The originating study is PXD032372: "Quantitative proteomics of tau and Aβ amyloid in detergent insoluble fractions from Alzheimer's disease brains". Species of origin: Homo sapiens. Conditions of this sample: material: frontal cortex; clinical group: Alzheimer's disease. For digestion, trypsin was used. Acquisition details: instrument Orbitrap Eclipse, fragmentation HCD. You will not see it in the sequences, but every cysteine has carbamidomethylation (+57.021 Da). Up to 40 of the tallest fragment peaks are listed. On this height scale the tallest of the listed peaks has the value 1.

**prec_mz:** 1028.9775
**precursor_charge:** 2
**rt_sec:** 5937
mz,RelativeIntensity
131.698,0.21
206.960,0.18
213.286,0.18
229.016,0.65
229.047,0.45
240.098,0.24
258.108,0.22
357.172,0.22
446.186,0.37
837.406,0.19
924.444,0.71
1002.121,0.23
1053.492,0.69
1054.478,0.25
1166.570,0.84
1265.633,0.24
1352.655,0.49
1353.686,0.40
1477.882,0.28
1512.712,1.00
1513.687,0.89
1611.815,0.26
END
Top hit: TSEQVCSVLESLEQEYR 0.99
Chemical formula: C85H137N23O34S
Monoisotopic mass: 2055.9419 Da
Mass error: -0.7 ppm
Share of listed intensity explained: 54%
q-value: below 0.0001
Protein match: Kalirin (KALRN, O60229)
Residues: 1011-1027
Order taken from the database: T1-Q4, L12-R17
Assigned peaks: int EQ-H2O (240.10); int EQ (258.11); b4 (446.19); y6 (837.41); y7 (924.44); y8 (1053.49); y9 (1166.57); y10 (1265.63); y11 (1352.66); y12 (1512.71)